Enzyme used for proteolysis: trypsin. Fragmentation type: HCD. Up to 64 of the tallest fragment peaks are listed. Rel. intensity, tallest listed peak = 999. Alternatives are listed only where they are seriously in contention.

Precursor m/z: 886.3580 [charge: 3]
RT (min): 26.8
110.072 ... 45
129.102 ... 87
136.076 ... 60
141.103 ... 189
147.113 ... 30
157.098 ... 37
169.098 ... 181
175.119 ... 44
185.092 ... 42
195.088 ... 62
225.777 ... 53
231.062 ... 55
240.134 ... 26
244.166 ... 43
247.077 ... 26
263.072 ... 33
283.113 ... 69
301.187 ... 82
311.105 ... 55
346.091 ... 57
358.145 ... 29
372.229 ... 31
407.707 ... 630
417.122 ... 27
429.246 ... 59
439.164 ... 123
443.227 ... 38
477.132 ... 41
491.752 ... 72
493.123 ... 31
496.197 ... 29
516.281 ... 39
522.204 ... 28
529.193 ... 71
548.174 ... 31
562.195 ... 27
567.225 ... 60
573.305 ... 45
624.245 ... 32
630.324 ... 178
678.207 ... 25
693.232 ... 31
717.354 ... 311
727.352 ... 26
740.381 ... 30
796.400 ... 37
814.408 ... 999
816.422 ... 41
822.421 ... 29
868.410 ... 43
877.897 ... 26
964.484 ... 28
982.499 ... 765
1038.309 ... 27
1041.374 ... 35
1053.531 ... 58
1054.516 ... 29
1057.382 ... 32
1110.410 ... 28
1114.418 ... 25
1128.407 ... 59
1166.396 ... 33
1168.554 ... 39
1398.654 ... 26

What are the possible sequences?
M(ox)YQGAGGDM(ox)GGAMDDDAPAPSGGSGAGPK
Assignment confidence: 98%
Alternative assignments: none found

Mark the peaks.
[(147.11, "y1"), (244.17, "y2"), (301.19, "y3"), (372.23, "y4"), (429.25, "y5"), (516.28, "y6"), (573.31, "y7"), (630.32, "y8"), (717.35, "y9"), (814.41, "y10"), (407.71, "y10++"), (443.23, "y11++"), (982.50, "y12"), (491.75, "y12++"), (1053.53, "y13"), (1168.55, "y14"), (311.11, "b2"), (439.16, "b3"), (567.23, "b5"), (624.25, "b6"), (1057.38, "b11"), (1128.41, "b12"), (129.10, "y1-H2O"), (796.40, "y10-H2O"), (868.41, "y11-NH3"), (964.48, "y12-H2O"), (1110.41, "b12-H2O"), (283.11, "a2"), (141.10, "AP-CO internal"), (157.10, "PS-CO internal"), (169.10, "AP internal"), (185.09, "PS internal"), (231.06, "DD internal"), (240.13, "APA internal"), (247.08, "MD internal"), (263.07, "DM(ox) internal"), (346.09, "DDD internal"), (477.13, "MDDD internal"), (136.08, "imm(Y)")]

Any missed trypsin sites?
There are none.